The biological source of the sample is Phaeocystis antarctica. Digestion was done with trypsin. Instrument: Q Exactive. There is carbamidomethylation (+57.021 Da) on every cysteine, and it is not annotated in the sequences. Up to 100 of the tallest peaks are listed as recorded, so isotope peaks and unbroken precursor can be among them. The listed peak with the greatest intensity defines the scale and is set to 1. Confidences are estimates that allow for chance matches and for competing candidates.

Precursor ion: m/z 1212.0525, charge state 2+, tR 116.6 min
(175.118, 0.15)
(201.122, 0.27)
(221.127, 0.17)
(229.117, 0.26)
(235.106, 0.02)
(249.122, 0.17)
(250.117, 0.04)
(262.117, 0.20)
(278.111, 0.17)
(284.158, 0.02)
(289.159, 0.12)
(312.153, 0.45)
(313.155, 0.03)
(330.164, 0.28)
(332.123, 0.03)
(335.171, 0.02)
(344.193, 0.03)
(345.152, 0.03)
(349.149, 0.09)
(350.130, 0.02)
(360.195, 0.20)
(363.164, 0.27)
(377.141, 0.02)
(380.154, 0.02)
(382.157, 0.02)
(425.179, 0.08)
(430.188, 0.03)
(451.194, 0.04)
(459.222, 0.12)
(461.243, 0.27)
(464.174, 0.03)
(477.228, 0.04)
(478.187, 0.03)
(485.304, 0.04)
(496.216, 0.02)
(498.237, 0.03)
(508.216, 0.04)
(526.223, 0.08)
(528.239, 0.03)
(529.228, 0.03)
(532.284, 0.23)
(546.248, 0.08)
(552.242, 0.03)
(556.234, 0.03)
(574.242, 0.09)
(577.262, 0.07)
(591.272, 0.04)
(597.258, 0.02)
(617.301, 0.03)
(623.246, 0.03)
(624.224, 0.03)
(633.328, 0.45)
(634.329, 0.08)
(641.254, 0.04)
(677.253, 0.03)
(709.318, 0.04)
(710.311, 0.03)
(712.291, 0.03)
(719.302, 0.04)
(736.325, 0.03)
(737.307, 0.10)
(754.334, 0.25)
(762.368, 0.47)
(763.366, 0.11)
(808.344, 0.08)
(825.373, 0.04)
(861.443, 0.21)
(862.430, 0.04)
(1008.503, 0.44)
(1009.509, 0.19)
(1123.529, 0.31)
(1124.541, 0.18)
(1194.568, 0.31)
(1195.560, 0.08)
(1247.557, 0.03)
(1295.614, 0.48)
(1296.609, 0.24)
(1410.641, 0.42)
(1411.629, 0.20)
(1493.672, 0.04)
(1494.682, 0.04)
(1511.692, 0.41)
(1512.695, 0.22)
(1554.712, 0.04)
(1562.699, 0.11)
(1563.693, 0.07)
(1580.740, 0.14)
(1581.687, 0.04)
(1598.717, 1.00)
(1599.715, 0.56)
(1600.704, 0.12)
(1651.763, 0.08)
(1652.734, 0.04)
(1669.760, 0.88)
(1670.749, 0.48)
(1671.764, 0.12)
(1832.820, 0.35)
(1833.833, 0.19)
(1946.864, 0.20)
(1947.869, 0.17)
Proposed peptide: DITFNYASTDTADFVETATANR (prob. 99%)
Mass error: -0.8 ppm | Explained intensity: 83% | Cleavages seen: 20 of 21 | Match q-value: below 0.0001 | From protein: Ribulose bisphosphate carboxylase large chain (rbcL, G9FID8) | Residues: 467-488 | Species: Phaeocystis antarctica | Residues the ladder does not order: D1-I2
Annotated peaks:
  175.118 y1
  201.122 a2
  221.127 internal TF-CO
  229.117 b2
  235.106 internal YA
  249.122 internal TF
  250.117 internal NY-CO
  262.117 internal FN
  278.111 internal NY
  289.159 y2
  312.153 b3-H2O
  313.155 b3-H2O M+1
  330.164 b3
  345.152 internal TFN-H2O
  349.149 internal NYA
  360.195 y3
  363.164 internal TFN
  425.179 internal FNY
  459.222 b4-H2O
  461.243 y4
  477.228 b4
  496.216 internal FNYA
  526.223 internal TFNY
  532.284 y5
  574.242 b5-NH3
  591.272 b5
  633.328 y6
  634.329 y6 M+1
  736.325 b6-H2O
  737.307 b6-NH3
  754.334 b6
  762.368 y7
  763.366 y7 M+1
  808.344 b7-NH3
  825.373 b7
  861.443 y8
  1008.503 y9
  1009.509 y9 M+1
  1123.529 y10
  1124.541 y10 M+1
  1194.568 y11
  1295.614 y12
  1296.609 y12 M+1
  1410.641 y13
  1493.672 y14-H2O
  1494.682 y14-H2O M+1
  1511.692 y14
  1512.695 y14 M+1
  1581.687 y15-NH3
  1598.717 y15
  1599.715 y15 M+1
  1652.734 y16-NH3
  1669.760 y16
  1832.820 y17
  1833.833 y17 M+1
  1946.864 y18
  1947.869 y18 M+1